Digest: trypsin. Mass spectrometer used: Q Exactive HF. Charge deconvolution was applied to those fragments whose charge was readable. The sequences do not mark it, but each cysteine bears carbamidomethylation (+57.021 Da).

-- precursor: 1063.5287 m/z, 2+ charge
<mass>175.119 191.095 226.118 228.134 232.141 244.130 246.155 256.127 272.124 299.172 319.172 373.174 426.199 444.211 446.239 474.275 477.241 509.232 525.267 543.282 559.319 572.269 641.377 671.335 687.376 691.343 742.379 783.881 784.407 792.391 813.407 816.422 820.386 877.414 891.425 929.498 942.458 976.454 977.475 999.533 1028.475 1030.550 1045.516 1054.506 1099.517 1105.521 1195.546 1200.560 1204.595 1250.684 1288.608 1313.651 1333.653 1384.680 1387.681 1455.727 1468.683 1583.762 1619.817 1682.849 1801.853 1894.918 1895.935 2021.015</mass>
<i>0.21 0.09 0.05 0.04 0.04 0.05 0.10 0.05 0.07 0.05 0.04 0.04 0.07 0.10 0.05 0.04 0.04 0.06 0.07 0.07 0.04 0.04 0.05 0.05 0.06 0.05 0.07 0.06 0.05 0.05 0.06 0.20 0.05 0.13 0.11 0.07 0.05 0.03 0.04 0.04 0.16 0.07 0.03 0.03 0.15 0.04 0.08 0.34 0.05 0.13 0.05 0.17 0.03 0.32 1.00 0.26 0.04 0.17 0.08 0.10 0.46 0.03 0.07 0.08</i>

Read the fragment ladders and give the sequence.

The precursor has m/z 1063.5287 and charge 2+, which gives a neutral mass of 2125.043 Da.

y ions read from the C-terminal end; the starting point is water plus a proton (19.018):
y1 175.119: +156.101 = R
y? 691.343: +516.224 = a gap (residues unknown)
y? 820.386: +129.043 = E
y? 891.425: +71.039 = A
y? 1028.475: +137.050 = H
y? 1099.517: +71.042 = A
y? 1200.560: +101.043 = T
y? 1313.651: +113.091 = L/I
y? 1384.680: +71.029 = A
y? 1455.727: +71.047 = A
y? 1682.849: +227.122 = possibly A + R, or L/I + N, or Q + V (order not shown)
Final y -> MH+: 443.20 = a gap (residues unknown)

b ladder, starting at 1.007 for a proton, read from the N-terminus:
b? 244.130: +243.123 = possibly D + K, or R + S (order not shown)
b? 373.174: +129.044 = E
b? 444.211: +71.037 = A
b? 543.282: +99.071 = V
b? 671.335: +128.053 = Q
b? 742.379: +71.044 = A
b? 813.407: +71.028 = A

That gives (243.123 Da)EAVQAALTAHAE(516.224 Da)R; these steps do not settle the rest. L is written for L/I.

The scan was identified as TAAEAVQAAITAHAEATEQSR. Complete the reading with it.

243.123 = TAA (calculated 243.122)
516.224 = ATEQS (calculated 516.218)
The peptide's calculated mass is 2125.040 Da.

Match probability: 99%
Fragment ions:
- 175.119: y1
- 226.118: b3-H2O
- 228.134: int(VQ)
- 244.130: b3
- 272.124: int(AAE)
- 299.172: int(AVQ)
- 373.174: b4
- 426.199: b5-H2O
- 444.211: b5
- 525.267: b6-H2O
- 543.282: b6
- 671.335: b7
- 691.343: y6
- 742.379: b8
- 783.881: y15-NH3++
- 792.391: y15++
- 813.407: b9
- 820.386: y7
- 891.425: y8
- 976.454: b20++
- 977.475: y19++
- 1028.475: y9
- 1054.506: prec-H2O++
- 1099.517: y10
- 1200.560: y11
- 1313.651: y12
- 1384.680: y13
- 1455.727: y14
- 1583.762: y15
- 1682.849: y16